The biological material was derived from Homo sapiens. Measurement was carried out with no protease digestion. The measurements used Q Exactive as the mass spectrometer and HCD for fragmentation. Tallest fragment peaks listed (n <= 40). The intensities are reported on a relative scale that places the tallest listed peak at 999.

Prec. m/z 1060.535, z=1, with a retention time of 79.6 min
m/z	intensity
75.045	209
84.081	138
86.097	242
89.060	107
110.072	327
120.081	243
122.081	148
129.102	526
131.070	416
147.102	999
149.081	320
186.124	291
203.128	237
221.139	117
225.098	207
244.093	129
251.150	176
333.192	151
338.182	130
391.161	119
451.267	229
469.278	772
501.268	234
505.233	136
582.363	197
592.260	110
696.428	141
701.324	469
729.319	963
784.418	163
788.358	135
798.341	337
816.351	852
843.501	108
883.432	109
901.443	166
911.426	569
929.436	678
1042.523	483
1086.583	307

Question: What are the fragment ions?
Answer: immonium L/I = 86.10, immonium H = 110.07, immonium F = 120.08, internal HS = 225.10, internal LH = 251.15, internal LHS = 338.18, y4-18 = 451.27, y4 = 469.28, y5 = 582.36, b5 = 592.26, a6 = 701.32, b6 = 729.32, y7 = 784.42, a7 = 788.36, b7-18 = 798.34, b7 = 816.35, a8 = 901.44, b8-18 = 911.43, b8 = 929.44, parent-18 = 1042.52

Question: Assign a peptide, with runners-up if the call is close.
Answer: {"FESDLHSLL": "99%"}

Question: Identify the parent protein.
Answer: Cell division cycle protein 20 homolog (CDC20, Q12834), residues 6 to 14.

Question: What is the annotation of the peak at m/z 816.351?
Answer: The annotation at m/z 816.351 is b7, which stands for the first 7 residues (FESDLHS), charge 1+.

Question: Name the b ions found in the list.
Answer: b5, b6, b7 and b8.